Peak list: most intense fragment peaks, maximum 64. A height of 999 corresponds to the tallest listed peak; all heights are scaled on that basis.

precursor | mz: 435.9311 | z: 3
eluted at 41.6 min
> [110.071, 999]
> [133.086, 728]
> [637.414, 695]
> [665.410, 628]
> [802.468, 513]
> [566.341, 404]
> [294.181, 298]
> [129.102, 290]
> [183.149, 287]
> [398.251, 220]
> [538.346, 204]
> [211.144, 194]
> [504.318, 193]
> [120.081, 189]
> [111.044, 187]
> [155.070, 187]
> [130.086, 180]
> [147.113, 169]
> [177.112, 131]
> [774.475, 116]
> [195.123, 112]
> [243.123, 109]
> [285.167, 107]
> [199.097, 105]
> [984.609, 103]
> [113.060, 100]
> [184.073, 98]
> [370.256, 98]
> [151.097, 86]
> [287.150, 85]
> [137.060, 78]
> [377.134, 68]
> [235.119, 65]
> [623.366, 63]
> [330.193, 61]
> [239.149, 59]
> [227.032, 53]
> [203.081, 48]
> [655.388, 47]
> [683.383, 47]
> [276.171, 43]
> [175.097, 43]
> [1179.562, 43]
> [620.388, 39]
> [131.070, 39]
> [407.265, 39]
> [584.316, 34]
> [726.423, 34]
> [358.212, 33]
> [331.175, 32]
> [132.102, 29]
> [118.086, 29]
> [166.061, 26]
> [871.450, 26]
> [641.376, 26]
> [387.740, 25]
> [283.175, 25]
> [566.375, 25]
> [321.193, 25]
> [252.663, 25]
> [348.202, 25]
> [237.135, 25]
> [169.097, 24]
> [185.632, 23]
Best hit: RQLPAVHPIFK [99%]
PTMs: none
Formula: C62H100N18O13
Monoisotopic mass: 1304.7717 Da
Share of listed intensity explained: 67%
Protein match: Polyunsaturated fatty acid 5-lipoxygenase (ALOX5, P09917)
Protein positions: 385-395
Measured neutral mass: 1304.771 Da
Residues the ladder does not order: R1-Q2, P4-A5
Labelled peaks:
110.071: Imm-H
120.081: Imm-F
129.102: y1-H2O
130.086: y1-NH3
147.113: y1
169.097: internal PA
183.149: internal LP-CO
211.144: internal LP
235.119: internal HP
237.135: internal VH
239.149: b4-H2O++
252.663: y4++
276.171: y2-H2O
285.167: b2
294.181: y2
321.193: y5++
348.202: internal HPI
358.212: internal PIF
370.256: a3
398.251: b3
407.265: y3
504.318: y4
538.346: a5
566.341: b5
637.414: a6
641.376: y5
665.410: b6
774.475: a7
802.468: b7

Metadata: Biological source: Homo sapiens. Experimental condition: material: lung tumor tissue; clinical group: non-small cell lung carcinoma; extract: MHC class I immunoprecipitation (W6/32), eluted peptides. Note that the peptides were measured with no protease digestion. Which instrument? orbitrap.